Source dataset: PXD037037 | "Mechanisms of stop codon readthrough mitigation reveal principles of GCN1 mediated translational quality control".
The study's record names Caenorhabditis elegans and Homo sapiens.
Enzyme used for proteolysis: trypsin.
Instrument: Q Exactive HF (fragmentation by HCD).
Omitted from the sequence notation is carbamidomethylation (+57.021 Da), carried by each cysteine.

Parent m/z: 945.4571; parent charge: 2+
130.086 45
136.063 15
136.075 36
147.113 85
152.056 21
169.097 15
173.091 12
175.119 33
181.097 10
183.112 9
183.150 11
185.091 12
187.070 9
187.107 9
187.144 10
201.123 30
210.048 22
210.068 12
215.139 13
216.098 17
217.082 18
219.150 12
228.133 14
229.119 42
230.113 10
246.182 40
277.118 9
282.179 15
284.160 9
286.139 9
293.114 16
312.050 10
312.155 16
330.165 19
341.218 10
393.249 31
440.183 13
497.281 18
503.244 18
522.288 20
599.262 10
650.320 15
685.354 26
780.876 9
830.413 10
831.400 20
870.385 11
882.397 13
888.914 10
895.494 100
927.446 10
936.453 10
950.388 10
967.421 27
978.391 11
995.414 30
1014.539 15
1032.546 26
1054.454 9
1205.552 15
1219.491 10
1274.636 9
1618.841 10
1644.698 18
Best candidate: LDTNGDNQHPIYEFVK
Match confidence: 99%
Modified residues: none
Chemical formula: C84H124N22O28
Precursor mass error: +2.2 ppm
Intensity explained: 63%
Bonds covered: 11 of 15
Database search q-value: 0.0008
Protein match: Glutathione peroxidase (gpx-5, Q93204)
Protein positions: 139-154
Taxon: Caenorhabditis elegans
Ion assignments: {"895.494": "y7", "147.113": "y1", "130.086": "y1-NH3", "229.119": "b2", "246.182": "y2", "136.075": "immonium Y", "393.249": "y3", "201.123": "a2", "995.414": "b9", "967.421": "a9", "1032.546": "y8", "685.354": "y5", "831.400": "y14++", "522.288": "y4", "330.165": "b3", "217.082": "int(DT)", "216.098": "int(TN)", "312.155": "b3-H2O", "293.114": "int(YE)", "650.320": "int(PIYEF)", "1205.552": "b11", "1014.539": "y8-H2O", "440.183": "int(YEF)", "978.391": "b9-NH3", "936.453": "precursor-H2O++", "888.914": "y15++", "1274.636": "y10", "277.118": "int(EF)", "780.876": "y13++"}